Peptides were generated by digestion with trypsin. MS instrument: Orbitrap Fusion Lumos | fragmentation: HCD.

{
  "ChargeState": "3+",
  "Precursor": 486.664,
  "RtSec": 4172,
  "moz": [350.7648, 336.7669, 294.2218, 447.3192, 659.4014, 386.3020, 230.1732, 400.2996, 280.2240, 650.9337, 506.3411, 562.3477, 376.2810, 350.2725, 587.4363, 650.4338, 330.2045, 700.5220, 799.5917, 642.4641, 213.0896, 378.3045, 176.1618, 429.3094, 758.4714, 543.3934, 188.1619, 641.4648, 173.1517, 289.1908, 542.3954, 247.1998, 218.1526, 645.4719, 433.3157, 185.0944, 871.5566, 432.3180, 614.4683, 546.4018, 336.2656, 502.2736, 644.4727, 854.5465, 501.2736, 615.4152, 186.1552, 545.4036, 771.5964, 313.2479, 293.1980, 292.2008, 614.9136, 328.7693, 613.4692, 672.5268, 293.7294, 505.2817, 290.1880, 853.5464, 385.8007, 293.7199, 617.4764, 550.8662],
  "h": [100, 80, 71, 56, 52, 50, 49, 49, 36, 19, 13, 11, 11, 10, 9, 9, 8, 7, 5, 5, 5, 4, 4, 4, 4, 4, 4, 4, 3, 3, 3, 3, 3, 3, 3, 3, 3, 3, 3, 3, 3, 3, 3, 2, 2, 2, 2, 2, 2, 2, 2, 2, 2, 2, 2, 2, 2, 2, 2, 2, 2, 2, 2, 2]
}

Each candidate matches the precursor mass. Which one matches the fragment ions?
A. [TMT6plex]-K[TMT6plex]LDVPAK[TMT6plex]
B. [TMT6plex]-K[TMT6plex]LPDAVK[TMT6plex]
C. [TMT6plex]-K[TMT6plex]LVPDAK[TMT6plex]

Option C: [TMT6plex]-K[TMT6plex]LVPDAK[TMT6plex]. A count of matched b and y ions gives 9 for A, 7 for B and 14 for C.

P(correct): 0.99
Fragment matches: 185.0944 is int. PD-CO, 213.0896 is int. PD, 230.1732 is whole tag, 294.2218 is b1++, 330.2045 is y4++, 350.7648 is b2++, 376.2810 is y1, 400.2996 is b3++, 429.3094 is y2-H2O, 447.3192 is y2, 506.3411 is b5++, 562.3477 is y3, 587.4363 is b1, 659.4014 is y4, 672.5268 is a2, 700.5220 is b2, 758.4714 is y5, 771.5964 is a3, 799.5917 is b3, 853.5464 is y6-H2O, 871.5566 is y6